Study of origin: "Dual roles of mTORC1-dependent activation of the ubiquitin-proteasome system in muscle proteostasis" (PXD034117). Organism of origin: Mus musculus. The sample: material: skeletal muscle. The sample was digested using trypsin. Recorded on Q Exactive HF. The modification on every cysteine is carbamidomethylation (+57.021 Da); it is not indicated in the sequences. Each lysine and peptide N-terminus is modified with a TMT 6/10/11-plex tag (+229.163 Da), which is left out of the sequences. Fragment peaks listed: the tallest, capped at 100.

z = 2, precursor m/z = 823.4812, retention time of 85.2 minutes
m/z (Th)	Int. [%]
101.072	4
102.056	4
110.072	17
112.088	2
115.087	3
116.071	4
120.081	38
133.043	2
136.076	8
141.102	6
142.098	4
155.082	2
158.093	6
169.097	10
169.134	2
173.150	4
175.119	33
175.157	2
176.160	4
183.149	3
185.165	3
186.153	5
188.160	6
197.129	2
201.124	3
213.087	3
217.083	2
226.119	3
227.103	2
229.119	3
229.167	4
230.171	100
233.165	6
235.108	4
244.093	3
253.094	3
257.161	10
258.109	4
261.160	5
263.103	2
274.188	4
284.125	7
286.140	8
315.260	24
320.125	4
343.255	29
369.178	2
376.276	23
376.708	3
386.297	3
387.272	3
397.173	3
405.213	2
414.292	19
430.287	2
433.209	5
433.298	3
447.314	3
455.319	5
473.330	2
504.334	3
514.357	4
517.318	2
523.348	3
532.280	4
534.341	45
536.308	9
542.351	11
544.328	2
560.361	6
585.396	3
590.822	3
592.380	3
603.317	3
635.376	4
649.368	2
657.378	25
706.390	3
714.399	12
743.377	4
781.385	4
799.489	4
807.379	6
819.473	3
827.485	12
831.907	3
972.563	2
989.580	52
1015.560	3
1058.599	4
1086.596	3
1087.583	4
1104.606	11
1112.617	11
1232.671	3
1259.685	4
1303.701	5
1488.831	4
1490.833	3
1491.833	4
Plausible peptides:
  IAQN(deam)GILGDFIVR - 0.99
Elemental formula: C72[13C]4H125N18[15N]O21
Error: +4.6 ppm
Bond coverage: 12 of 12
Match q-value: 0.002
Measured neutral mass: 1644.948 Da
What each peak is: 101.072 Imm-Q, 112.088 Imm-R-17, 120.081 Imm-F, 158.093 y1-17, 175.119 y1, 230.171 intact tag, 233.165 internal-FI-28, 235.108 internal-DF-28, 244.093 internal-QN(deam), 257.161 y2-17, 261.160 internal-FI, 263.103 internal-DF, 274.188 y2, 286.140 internal-N(deam)GI, 315.260 a1, 320.125 internal-GDF, 343.255 b1, 386.297 a2, 387.272 y3, 414.292 b2, 433.209 internal-LGDF, 514.357 a3, 517.318 y4-17, 534.341 y4, 542.351 b3, 649.368 y5, 657.378 b4, 706.390 y6, 714.399 b5, 799.489 a6, 819.473 y7, 827.485 b6, 989.580 y9, 1086.596 y10-18, 1087.583 y10-17, 1104.606 y10, 1112.617 b9, 1232.671 y11, 1259.685 b10, 1303.701 y12